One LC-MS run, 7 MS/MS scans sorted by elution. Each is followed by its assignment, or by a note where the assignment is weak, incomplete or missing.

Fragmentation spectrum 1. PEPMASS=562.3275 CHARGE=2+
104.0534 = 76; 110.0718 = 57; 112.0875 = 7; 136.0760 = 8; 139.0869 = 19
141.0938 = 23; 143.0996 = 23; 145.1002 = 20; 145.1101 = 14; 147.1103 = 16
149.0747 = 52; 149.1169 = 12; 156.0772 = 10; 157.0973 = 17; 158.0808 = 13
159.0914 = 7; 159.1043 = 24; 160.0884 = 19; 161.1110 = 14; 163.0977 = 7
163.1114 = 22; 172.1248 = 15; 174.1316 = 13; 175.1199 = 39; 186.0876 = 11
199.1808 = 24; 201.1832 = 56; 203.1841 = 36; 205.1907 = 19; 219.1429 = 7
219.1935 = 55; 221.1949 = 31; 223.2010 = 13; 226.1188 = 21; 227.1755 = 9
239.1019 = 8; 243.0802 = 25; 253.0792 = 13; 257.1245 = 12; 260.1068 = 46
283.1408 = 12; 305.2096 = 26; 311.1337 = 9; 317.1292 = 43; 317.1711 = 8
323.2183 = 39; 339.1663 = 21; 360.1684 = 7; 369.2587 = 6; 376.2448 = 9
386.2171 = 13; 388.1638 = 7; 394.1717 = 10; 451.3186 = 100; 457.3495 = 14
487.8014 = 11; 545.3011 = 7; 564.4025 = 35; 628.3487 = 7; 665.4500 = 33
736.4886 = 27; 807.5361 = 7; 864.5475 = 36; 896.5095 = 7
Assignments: y1 (451.32), y2 (564.40), y3 (665.45), y4 (736.49), y6 (864.55), b2 (260.11), b3 (317.13), b4 (388.16), y7-H2O 2+ (487.80), b2-NH3 (243.08), a4 (360.17), internal QGA (257.12), Imm-M (104.05)
First choice: MQGAATIK(itraq8) [near certain]
PTMs: an iTRAQ 8-plex tag on K8 | Precursor mass error: +2.7 ppm | Intensity explained: 33% | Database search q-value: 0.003 | Residues whose order the peaks leave open: M1-Q2

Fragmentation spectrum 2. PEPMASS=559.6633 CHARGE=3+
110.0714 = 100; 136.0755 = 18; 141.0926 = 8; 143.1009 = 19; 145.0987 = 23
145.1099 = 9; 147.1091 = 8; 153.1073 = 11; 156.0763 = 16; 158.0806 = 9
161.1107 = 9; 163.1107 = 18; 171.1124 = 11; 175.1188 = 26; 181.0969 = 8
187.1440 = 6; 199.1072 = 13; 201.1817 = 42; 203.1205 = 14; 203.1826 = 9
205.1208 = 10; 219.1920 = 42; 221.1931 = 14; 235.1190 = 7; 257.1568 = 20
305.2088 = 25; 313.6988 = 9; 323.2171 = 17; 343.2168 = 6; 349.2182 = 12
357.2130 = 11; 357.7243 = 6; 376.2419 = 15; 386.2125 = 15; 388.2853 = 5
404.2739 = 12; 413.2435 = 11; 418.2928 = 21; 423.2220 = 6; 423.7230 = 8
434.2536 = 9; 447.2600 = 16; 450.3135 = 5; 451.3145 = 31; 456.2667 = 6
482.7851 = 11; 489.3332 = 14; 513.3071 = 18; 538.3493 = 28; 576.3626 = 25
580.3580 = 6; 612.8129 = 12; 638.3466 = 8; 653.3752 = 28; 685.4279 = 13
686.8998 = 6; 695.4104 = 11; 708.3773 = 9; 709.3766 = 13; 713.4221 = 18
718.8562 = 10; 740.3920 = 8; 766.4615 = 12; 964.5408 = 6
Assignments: y1 (451.31), y2 (538.35), y3 (653.38), y4 (766.46), y5 2+ (434.25), y6 2+ (482.79), b1 (418.29), b2 (489.33), b3 (576.36), b4 (713.42), b4 2+ (357.21), b6 2+ (456.27), b4-H2O (695.41), b6-H2O 2+ (447.26), a4 (685.43), Imm-H (110.07)
First choice: (itraq8)-LASHPTLN(deam)SK(itraq8) [near certain]
PTMs: an iTRAQ 8-plex tag on the N-terminus, deamidation on N8 and an iTRAQ 8-plex tag on K10 | Precursor mass error: -2.2 ppm | Intensity explained: 36% | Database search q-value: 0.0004 | Residues whose order the peaks leave open: none

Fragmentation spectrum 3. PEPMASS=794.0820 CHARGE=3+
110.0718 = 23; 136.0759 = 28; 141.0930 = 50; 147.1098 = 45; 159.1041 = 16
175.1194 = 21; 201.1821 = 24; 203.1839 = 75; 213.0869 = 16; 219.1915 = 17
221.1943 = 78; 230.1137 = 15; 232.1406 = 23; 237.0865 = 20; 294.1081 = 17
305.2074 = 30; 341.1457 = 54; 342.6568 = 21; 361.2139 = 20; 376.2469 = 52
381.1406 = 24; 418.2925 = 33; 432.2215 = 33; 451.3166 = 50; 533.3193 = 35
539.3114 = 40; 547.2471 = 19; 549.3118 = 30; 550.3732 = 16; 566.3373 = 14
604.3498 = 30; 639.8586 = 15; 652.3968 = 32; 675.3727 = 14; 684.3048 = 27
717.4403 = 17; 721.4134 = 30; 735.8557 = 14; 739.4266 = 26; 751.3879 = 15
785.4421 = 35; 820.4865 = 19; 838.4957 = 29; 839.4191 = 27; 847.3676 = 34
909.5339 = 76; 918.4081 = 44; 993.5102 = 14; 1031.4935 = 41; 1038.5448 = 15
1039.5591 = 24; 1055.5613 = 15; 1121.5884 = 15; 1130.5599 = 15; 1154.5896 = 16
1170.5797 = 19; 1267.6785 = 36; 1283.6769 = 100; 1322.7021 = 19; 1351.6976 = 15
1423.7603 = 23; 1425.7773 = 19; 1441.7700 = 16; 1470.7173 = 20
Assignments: y1 (175.12), y2 (232.14), y4 (432.22), y5 (547.25), y6 (684.30), y6 2+ (342.66), y7 (847.37), y8 (918.41), y9 (1031.49), y10 (1130.56), y13 (1470.72), y13 2+ (735.86), b1 (376.25), b2 (539.31), b3 (652.40), b4 (739.43), b5 (838.50), b6 (909.53), b4-H2O (721.41), b5-H2O (820.49), internal PDQ (341.15), Imm-H (110.07), Imm-Y (136.08)
First choice: (itraq8)-AYISVAPDQVLAYHDAEGR with an M+1 precursor [near certain]
PTMs: an iTRAQ 8-plex tag on the N-terminus | Intensity explained: 39% | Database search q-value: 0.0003 | Residues whose order the peaks leave open: P7-Q9, A16-E17

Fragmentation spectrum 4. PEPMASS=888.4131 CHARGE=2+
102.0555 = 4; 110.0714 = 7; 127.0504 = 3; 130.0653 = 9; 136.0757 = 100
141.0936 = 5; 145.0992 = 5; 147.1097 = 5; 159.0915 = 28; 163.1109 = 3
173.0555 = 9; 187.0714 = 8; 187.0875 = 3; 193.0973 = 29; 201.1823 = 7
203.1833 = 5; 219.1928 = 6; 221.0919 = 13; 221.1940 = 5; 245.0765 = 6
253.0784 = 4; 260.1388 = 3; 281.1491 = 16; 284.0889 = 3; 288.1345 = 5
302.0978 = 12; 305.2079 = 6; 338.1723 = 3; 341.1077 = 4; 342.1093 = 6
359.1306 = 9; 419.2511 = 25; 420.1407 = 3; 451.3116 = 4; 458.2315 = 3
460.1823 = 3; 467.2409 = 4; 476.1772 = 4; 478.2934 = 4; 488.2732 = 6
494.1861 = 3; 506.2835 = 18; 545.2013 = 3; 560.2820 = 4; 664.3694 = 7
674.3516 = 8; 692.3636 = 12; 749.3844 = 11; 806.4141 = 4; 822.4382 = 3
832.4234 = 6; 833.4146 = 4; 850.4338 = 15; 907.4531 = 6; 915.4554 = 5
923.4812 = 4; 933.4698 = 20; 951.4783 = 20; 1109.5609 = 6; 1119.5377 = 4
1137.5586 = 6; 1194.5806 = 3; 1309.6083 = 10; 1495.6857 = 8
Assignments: y2 (281.15), y3 (338.17), b1 (419.25), b2 (506.28), b3 (692.36), b4 (749.38), b5 (850.43), b6 (951.48), b7 (1137.56), b8 (1194.58), b9 (1309.61), b11 (1495.69), b2-H2O (488.27), b3-H2O (674.35), b5-H2O (832.42), b5-NH3 (833.41), b6-H2O (933.47), b7-H2O (1119.54), a2 (478.29), a3 (664.37), a5 (822.44), a6 (923.48), a7 (1109.56), internal GD (173.06), internal EG (187.07), internal GY-CO (193.10), internal GY (221.09), internal DE (245.08), internal TW-CO (260.14), internal GDE-H2O (284.09), internal TW (288.13), internal GDE (302.10), internal WGD (359.13), internal TWGD (460.18), Imm-E (102.06), Imm-Y (136.08), Imm-W (159.09)
First choice: (itraq8)-NSWGTTWGDEGYV [near certain]
PTMs: an iTRAQ 8-plex tag on the N-terminus | Precursor mass error: +0.6 ppm | Intensity explained: 78% | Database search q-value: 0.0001 | Residues whose order the peaks leave open: Y12-V13

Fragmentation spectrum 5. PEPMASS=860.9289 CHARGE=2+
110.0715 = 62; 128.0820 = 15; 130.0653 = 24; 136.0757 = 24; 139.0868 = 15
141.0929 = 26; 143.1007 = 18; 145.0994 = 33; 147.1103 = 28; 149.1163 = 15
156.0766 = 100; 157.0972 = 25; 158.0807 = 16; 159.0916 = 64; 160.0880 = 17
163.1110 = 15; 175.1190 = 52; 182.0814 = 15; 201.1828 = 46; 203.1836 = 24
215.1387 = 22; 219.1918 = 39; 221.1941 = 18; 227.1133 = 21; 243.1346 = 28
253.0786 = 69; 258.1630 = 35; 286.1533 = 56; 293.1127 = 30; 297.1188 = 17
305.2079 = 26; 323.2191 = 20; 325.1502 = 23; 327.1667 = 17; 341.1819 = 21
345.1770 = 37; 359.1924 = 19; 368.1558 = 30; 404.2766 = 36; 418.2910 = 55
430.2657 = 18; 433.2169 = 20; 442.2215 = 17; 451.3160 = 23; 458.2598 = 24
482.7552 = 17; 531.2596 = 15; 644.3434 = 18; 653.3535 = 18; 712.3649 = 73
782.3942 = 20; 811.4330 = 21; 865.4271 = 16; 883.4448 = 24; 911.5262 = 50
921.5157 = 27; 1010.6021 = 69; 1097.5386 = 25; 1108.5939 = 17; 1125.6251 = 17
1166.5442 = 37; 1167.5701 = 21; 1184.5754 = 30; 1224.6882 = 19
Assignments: y1 (182.08), b3 (653.35), b4 (782.39), b5 (883.44), b7 (1097.54), b8 (1184.58), y2-H2O (293.11), b5-H2O (865.43), b8-H2O (1166.54), Imm-Y (136.08)
First choice: (itraq8)-GYQETVDSIIEY [likely]

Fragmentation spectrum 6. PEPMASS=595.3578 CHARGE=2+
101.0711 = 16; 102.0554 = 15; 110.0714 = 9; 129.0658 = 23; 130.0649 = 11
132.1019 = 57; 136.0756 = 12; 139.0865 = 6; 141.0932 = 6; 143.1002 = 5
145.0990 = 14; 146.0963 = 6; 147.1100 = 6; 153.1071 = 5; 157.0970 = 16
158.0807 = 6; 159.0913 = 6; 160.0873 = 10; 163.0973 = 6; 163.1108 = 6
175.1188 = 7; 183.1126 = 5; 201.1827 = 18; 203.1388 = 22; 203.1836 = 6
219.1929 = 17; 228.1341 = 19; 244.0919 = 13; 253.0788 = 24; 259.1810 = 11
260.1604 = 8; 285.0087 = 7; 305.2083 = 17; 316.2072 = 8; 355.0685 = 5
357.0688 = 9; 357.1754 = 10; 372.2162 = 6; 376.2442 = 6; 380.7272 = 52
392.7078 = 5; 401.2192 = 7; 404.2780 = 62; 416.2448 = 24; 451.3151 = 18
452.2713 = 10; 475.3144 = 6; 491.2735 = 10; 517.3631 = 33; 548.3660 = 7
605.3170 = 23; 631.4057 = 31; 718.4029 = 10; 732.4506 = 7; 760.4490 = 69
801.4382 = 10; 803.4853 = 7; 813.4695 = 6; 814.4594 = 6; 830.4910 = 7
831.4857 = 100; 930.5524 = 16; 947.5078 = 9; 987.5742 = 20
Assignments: y1 (132.10), y2 (203.14), y3 (260.16), b1 (404.28), b2 (517.36), b3 (631.41), b4 (760.45), b5 (831.49), b6 (930.55), b7 (987.57), b5-H2O (813.47), b5-NH3 (814.46), a4 (732.45), a5 (803.49), internal GA-CO (101.07), internal GA (129.07), internal VG (157.10), internal LN (228.13), internal NE (244.09), internal LNE (357.18), Imm-E (102.06)
First choice: (itraq8)-VLNEAVGAL [near certain]
PTMs: an iTRAQ 8-plex tag on the N-terminus | Precursor mass error: -0.9 ppm | Intensity explained: 55% | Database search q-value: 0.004 | Residues whose order the peaks leave open: none

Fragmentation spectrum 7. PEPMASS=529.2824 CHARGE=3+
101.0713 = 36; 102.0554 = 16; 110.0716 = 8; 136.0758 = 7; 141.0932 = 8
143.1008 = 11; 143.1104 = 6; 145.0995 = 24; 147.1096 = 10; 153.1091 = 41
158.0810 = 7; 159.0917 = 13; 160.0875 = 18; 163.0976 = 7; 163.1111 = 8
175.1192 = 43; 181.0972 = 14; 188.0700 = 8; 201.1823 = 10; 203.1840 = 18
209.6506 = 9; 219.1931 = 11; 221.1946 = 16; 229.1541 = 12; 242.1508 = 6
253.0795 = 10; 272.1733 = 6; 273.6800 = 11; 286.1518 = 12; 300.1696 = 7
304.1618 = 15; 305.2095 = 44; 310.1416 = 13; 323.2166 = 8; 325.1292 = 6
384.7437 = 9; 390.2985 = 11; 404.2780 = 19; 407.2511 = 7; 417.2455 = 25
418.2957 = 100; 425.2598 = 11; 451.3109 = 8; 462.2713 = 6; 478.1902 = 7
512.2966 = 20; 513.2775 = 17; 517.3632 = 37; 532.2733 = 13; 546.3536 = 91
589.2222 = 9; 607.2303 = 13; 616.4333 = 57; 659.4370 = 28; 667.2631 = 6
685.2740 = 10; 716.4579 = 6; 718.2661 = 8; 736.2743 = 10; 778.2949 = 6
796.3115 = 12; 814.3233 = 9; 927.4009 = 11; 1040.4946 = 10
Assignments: y1 (175.12), y2 (304.16), y3 (417.25), y4 (532.27), y5 (685.27), y6 (814.32), y7 (927.40), y8 (1040.49), b1 (418.30), b2 (546.35), b3 (659.44), y2-H2O (286.15), y5-H2O (667.26), y6-H2O (796.31), a1 (390.30), Imm-Q (101.07), Imm-E (102.06)
First choice: (itraq8)-IQLLEEDLER and an aluminium ion in place of three protons (+23.958 Da), position not fixed by the fragments [very likely]

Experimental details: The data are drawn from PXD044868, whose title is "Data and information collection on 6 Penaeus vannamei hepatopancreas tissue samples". Sample origin: Penaeus vannamei. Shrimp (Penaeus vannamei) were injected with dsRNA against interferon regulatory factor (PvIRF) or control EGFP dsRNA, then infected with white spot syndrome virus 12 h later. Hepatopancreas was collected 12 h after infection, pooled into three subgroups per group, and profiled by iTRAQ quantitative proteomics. Hepatopancreas protein extraction, iTRAQ labelling of pooled subgroups (3 per group), LC-MS/MS on a Q Exactive HF. Conditions of this sample: material: hepatopancreas; treatment: white spot syndrome virus infection; time: 12 h post infection. Proteins were cut into peptides with trypsin. The mass spectrometer was Q Exactive HF.